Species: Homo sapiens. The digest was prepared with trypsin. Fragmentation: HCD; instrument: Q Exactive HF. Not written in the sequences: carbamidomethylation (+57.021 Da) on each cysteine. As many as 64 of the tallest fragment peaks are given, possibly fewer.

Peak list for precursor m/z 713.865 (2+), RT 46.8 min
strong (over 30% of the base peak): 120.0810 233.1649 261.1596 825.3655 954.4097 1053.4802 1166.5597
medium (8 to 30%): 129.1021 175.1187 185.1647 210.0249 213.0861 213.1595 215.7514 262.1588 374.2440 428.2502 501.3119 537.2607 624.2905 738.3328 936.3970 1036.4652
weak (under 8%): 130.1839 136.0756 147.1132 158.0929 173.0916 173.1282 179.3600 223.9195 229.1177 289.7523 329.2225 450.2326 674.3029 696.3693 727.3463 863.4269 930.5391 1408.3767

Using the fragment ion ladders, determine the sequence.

The neutral mass calculated from the precursor m/z 713.865 and charge 2+ is 1425.715 Da.

The y-ion series, read from the C-terminus, with a start of 19.018 (water plus a proton):
y1 175.1187: +156.1009 = R
y(n) 450.2326: +275.1139 = a gap that fits F + Q, or K + M(+15.99), or M(+15.99) + Q (order open)
y(n) 537.2607: +87.0281 = S
y(n) 624.2905: +87.0298 = S
y(n) 738.3328: +114.0423 = N
y(n) 825.3655: +87.0327 = S
y(n) 954.4097: +129.0442 = E
y(n) 1053.4802: +99.0705 = V
y(n) 1166.5597: +113.0795 = L/I
From: last y ion; to: whole peptide (MH+); difference: 260.16 = a gap that fits F + L/I (order open)

b series, N-terminal residue first, counted from a proton (1.007):
b2 261.1596: +260.1523 = a gap that fits F + L/I (order open)
b3 374.2440: +113.0844 = L/I

These singly charged ions give only part of the sequence: [gap 260.1523]LVESNSS[gap 275.1139]R. L stands for leucine or isoleucine, which have the same mass.

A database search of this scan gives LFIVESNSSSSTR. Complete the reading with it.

260.1523: LF, 260.152 by calculation
275.1139: SST, 275.112 by calculation
Peptide mass: 1425.710 Da (calculated).

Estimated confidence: secure, 99%
Peaks accounted for:
imm. F	120.08
y1-NH3	158.09
y1	175.12
internal IV-CO	185.16
internal IV	213.16
internal VE	229.12
a2	233.16
b2	261.16
b3	374.24
y4	450.23
y5	537.26
y6	624.29
y7	738.33
y8	825.37
y9-H2O	936.40
y9	954.41
y10-NH3	1036.47
y10	1053.48
y11	1166.56